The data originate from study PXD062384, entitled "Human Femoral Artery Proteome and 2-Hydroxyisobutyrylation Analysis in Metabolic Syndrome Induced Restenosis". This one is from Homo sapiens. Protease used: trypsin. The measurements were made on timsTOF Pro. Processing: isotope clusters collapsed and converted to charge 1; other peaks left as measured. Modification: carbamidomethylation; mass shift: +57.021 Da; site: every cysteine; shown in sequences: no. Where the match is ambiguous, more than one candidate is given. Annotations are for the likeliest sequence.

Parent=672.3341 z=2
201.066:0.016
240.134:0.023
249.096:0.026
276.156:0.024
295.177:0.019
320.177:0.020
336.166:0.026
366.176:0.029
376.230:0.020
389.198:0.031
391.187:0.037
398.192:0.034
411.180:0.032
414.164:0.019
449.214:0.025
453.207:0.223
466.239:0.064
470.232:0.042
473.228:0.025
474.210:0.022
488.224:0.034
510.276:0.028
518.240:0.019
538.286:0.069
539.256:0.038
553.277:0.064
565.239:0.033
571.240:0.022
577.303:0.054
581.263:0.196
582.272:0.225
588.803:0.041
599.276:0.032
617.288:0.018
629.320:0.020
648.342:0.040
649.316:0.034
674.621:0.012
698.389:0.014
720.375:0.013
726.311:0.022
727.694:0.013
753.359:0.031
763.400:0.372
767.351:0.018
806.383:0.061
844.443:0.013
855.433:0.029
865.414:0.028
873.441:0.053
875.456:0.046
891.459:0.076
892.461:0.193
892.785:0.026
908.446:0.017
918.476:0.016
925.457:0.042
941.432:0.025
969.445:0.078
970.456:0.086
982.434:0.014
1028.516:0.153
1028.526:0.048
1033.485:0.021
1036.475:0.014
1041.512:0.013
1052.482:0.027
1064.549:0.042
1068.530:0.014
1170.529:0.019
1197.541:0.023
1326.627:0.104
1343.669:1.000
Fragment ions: 276.156 = y2 +EK; 538.286 = y4 +YV; 763.400 = y6 +PQ; 891.459 = y7 +Q; 1028.516 = y8 +H; 453.207 = b4; 581.263 = b5 +Q; 806.383 = b7 +PQ; 969.445 = b8 +Y; 1068.530 = b9 +V; 1197.541 = b10 +E; 599.276 = b10(2+); 648.342 = y5-H2O; 649.316 = y5-NH3; 873.441 = y7-H2O; 553.277 = a5; 466.239 = int. SLHQ; 970.456 = b8 iso1
ID: DSLHQPQYVEK
Estimated probability: 0.99
Modified residues: none; Chemical formula: C59H90N16O20; Calculated mass: 1342.6517 Da; Mass error: +1.4 ppm; Intensity explained: 37%; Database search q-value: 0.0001; Measured neutral mass: 1342.654 Da; Residues whose order the peaks leave open: D1-L3, P6-Q7